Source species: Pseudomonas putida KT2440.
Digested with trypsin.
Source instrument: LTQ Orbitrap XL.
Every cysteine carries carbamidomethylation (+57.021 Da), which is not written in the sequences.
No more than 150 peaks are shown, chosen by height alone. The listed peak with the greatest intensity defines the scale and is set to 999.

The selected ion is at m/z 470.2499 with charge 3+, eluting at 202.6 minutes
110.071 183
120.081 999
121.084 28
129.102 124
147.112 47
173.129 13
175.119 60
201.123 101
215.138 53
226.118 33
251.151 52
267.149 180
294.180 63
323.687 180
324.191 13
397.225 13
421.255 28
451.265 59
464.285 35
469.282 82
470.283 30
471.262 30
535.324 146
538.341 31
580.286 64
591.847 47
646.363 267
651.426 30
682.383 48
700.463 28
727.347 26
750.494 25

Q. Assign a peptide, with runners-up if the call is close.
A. {"HLNTNFFAGLFK": "99%"}

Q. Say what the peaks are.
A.
| m/z | ion |
|---|---|
| 110.07 | imm(H) |
| 120.08 | imm(F) |
| 121.08 | imm(F) iso1 |
| 129.10 | y1-H2O |
| 147.11 | y1 |
| 251.15 | b2 |
| 294.18 | y2 |
| 464.29 | y4 |
| 535.32 | y5 |
| 580.29 | b5 |
| 682.38 | y6 |
| 727.35 | b6 |

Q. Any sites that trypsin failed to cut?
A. Zero.

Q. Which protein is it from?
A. Branched chain amino acid transporter-ATP binding subunit (livG, Q88NR7), residues 108 to 119.

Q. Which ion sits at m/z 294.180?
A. The peak at m/z 294.180 belongs to y2, i.e. the last 2 residues (FK), charge 1+.

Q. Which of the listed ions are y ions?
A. y1, y2, y4, y5 and y6.